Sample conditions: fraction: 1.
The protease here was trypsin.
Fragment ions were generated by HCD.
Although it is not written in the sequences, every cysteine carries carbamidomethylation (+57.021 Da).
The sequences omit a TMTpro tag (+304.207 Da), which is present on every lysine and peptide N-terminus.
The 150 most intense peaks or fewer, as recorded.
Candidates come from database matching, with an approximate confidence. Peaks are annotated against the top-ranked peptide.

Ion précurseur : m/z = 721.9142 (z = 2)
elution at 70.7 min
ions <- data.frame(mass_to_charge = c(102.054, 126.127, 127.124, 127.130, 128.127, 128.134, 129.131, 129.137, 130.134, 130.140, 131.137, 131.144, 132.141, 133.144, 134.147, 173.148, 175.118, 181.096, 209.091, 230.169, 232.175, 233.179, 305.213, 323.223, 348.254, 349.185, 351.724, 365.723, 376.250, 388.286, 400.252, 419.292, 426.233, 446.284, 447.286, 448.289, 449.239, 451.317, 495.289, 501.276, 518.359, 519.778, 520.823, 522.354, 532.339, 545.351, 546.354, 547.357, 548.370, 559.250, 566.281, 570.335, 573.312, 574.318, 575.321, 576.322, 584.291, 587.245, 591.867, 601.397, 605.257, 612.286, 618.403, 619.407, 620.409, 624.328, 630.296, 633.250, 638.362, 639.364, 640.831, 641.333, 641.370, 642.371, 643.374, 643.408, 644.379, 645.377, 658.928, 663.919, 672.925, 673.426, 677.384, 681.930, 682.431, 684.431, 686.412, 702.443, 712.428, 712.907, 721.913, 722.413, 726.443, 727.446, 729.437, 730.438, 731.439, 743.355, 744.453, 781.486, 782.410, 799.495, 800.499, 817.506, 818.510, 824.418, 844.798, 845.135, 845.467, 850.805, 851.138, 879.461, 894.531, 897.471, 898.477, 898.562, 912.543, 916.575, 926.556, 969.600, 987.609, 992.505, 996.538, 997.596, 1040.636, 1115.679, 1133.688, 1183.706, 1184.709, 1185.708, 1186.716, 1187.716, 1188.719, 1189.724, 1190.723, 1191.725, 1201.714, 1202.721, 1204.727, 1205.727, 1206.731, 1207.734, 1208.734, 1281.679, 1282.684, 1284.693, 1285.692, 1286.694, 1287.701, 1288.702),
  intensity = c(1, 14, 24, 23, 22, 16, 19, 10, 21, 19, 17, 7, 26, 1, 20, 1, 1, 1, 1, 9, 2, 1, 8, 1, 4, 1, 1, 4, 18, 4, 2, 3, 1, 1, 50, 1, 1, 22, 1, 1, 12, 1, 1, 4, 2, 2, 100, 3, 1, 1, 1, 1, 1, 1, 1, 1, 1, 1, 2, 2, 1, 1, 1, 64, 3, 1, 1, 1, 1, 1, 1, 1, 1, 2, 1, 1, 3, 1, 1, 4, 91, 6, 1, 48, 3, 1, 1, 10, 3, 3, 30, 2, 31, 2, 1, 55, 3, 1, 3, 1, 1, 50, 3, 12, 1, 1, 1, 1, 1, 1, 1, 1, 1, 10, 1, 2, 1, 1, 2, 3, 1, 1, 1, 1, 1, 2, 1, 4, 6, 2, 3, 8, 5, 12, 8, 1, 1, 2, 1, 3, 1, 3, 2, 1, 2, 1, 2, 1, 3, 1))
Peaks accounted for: 451.317 [y1 +K] | 522.354 [y2 +A] | 619.407 [y3 +P] | 897.471 [y5 +PT(+79.97)] | 449.239 [y5++] | 996.538 [y6 +V] | 376.250 [b1 +A] | 447.286 [b2 +A] | 546.354 [b3 +V] | 643.408 [b4 +P] | 824.418 [b5 +T(+79.97)] | 992.505 [b7 +PA] | 601.397 [y3-H2O] | 702.443 [y4-H3PO4] | 782.410 [y4-H2O] | 351.724 [y4-H3PO4++] | 799.495 [y5-H3PO4] | 879.461 [y5-H2O] | 400.252 [y5-H3PO4++] | 898.562 [y6-H3PO4] | 969.600 [y7-H3PO4] | 726.443 [b5-H3PO4] | 894.531 [b7-H3PO4] | 348.254 [a1] | 419.292 [a2] | 518.359 [a3] | 672.925 [precursor-H3PO4++] | 712.907 [precursor-H2O++] | 721.913 [precursor++] | 305.213 [cleaved tag] | 126.127 [tag reporter] | 127.124 [tag reporter] | 127.130 [tag reporter] | 128.127 [tag reporter] | 128.134 [tag reporter] | 129.131 [tag reporter] | 129.137 [tag reporter] | 130.134 [tag reporter] | 130.140 [tag reporter] | 131.137 [tag reporter] | 131.144 [tag reporter] | 132.141 [tag reporter] | 133.144 [tag reporter] | 134.147 [tag reporter] | 448.289 [b2 isotope] | 547.357 [b3 isotope] | 620.409 [y3 isotope] | 673.426 [precursor-H3PO4++ isotope] | 722.413 [precursor++ isotope] | 727.446 [b5-H3PO4 isotope] | 800.499 [y5-H3PO4 isotope] | 898.477 [y5 isotope]
Putative IDs: {"AAVPT(+79.97)PAK": "99%"}
Modifications: phosphorylation on T5
Formula: C50[13C]14H110N11[15N]4O19P
Mass error: -3.6 ppm
Precursor neutral mass: 1441.814 Da
Residues the ladder does not order: none